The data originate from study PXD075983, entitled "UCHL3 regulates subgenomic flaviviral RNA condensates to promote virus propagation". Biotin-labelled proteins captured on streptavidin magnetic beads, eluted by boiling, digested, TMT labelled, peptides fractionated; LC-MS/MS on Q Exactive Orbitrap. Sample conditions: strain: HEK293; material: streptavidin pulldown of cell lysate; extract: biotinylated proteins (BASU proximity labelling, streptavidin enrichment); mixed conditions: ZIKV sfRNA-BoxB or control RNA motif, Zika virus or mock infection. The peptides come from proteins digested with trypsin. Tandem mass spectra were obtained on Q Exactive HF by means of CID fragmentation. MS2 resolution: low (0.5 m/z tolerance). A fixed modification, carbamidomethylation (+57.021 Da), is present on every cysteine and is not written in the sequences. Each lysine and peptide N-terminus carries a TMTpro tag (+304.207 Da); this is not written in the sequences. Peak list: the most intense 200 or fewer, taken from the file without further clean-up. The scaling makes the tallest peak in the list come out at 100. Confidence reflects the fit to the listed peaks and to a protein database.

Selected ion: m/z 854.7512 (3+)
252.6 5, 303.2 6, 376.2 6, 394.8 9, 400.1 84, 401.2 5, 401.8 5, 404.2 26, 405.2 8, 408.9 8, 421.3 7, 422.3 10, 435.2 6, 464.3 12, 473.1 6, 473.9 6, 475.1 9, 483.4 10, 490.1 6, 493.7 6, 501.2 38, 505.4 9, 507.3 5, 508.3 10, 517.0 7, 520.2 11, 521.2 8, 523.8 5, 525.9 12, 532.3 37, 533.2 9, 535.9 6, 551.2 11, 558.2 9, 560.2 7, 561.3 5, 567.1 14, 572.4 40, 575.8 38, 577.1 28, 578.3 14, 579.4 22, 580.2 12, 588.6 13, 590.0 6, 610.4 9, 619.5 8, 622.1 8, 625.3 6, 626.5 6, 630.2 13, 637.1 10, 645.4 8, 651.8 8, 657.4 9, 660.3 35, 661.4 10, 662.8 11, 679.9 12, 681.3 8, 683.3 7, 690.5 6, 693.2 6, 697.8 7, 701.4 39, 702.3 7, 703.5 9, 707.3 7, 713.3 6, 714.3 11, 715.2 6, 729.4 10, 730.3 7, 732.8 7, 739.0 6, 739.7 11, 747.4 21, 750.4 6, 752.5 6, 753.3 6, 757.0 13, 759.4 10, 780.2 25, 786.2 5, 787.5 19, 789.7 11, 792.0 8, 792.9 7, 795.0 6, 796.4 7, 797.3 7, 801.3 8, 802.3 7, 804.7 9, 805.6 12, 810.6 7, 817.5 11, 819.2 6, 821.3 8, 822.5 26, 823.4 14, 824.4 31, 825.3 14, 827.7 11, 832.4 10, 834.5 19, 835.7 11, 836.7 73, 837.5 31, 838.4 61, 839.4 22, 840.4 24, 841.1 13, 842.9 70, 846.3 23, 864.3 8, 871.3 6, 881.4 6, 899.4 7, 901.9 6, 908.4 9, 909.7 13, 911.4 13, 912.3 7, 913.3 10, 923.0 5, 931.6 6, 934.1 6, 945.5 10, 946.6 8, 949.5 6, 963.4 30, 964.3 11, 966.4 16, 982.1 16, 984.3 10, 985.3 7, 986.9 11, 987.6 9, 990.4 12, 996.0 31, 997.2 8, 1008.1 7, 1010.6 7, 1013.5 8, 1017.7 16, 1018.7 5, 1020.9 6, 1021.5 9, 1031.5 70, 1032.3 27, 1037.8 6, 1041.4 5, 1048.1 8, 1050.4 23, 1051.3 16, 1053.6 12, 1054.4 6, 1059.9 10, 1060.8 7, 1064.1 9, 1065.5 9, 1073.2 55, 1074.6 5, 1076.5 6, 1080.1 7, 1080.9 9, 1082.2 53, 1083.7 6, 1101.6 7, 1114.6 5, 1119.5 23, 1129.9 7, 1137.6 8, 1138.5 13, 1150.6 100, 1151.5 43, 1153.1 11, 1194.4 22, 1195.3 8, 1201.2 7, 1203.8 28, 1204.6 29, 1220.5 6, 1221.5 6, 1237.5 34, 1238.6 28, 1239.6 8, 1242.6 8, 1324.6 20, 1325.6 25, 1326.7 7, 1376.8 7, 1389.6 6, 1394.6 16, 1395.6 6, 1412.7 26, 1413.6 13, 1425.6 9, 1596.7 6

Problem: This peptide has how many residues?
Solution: It contains 22 residues.

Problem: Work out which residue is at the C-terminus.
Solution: Arginine [R].

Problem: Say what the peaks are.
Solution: 303.2 (y3 +GAR) | 400.1 (y4 +P) | 501.2 (y5 +T) | 572.4 (y6 +A) | 701.4 (y7 +E) | 838.4 (y8 +H) | 966.4 (y9 +Q) | 1150.6 (y11 +PS) | 575.8 (y11^2) | 1237.5 (y12 +S) | 619.5 (y12^2) | 1324.6 (y13 +S) | 662.8 (y13^2) | 1425.6 (y14 +T) | 713.3 (y14^2) | 757.0 (y15^2 +S) | 908.4 (y18^2 +SES) | 404.2 (b1 +V) | 532.3 (b2 +Q) | 660.3 (b3 +Q) | 747.4 (b4 +S) | 834.5 (b5 +S) | 963.4 (b6 +E) | 1137.6 (b8 +SS) | 1325.6 (b10 +TS) | 1412.7 (b11 +S) | 1596.7 (b13 +PS) | 931.6 (b15^2 +QH) | 996.0 (b16^2 +E) | 1031.5 (b17^2 +A) | 1082.2 (b18^2 +T) | 683.3 (y7-H2O) | 729.4 (b4-H2O) | 945.5 (b6-H2O) | 1119.5 (b8-H2O) | 1394.6 (b11-H2O) | 376.2 (a1) | 401.2 (y4 isotope) | 405.2 (b1 isotope) | 533.2 (b2 isotope) | 661.4 (b3 isotope) | 702.3 (y7 isotope) | 835.7 (b5 isotope) | 839.4 (y8 isotope) | 964.3 (b6 isotope) | 1151.5 (y11 isotope) | 1326.7 (b10 isotope) | 1413.6 (b11 isotope)

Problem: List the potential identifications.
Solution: VQQSSESSTSSPSQHEATPGAR [0.99]

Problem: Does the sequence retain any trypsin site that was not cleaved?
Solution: It has none.

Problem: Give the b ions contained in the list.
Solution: b1, b2, b3, b4, b5, b6, b8, b10, b11, b13, b15, b16, b17 and b18.

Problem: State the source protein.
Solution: Zinc finger CCCH domain-containing protein 11A (ZC3H11A, O75152), residues 485 to 506 (not unique: other genes encoding it, 2).

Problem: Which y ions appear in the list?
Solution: y3, y4, y5, y6, y7, y8, y9, y11, y12, y13, y14, y15 and y18.